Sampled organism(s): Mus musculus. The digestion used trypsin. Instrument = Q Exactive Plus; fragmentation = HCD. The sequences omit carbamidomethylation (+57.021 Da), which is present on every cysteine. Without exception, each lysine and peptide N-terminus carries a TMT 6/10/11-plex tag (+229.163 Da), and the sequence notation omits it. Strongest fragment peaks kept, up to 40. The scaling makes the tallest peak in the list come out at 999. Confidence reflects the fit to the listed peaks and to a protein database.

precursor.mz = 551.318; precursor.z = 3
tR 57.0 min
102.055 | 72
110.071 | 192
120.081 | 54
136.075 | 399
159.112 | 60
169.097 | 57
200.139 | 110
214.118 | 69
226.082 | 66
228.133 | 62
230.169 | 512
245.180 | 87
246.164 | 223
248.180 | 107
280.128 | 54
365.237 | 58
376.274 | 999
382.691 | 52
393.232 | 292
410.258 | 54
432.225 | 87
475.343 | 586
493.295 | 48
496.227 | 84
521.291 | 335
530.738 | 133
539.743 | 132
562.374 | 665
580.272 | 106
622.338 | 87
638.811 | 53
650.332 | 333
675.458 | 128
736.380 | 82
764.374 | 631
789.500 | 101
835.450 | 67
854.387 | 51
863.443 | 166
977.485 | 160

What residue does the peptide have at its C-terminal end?
K = lysine.

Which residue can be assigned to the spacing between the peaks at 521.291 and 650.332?
Difference 129.041, in line with glutamate (E) (residue mass 129.043).

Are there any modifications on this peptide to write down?
Negative.

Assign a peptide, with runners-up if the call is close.
1. YQENVNLSVK (confidence 99%)

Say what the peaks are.
imm(E) at 102.055; imm(Y) at 136.075; internal NL-CO at 200.139; internal NV at 214.118; internal NL at 228.133; tag ion at 230.169; a1 at 365.237; y1 at 376.274; b1 at 393.232; y2 at 475.343; a2 at 493.295; b2 at 521.291; y3 at 562.374; a3 at 622.338; b3 at 650.332; y4 at 675.458; a4 at 736.380; b4 at 764.374; y5 at 789.500; a5 at 835.450; b5 at 863.443; b6 at 977.485

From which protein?
HAUS augmin-like complex, subunit 6 (Haus6, Q6NV99), residues 189 to 198; number of other genes with the same peptide: 1.

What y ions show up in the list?
y1, y2, y3, y4 and y5.

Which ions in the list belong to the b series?
b1, b2, b3, b4, b5 and b6.

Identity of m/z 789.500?
Peak at m/z 789.500, assigned y5: the last 5 residues (NLSVK), charge 1+.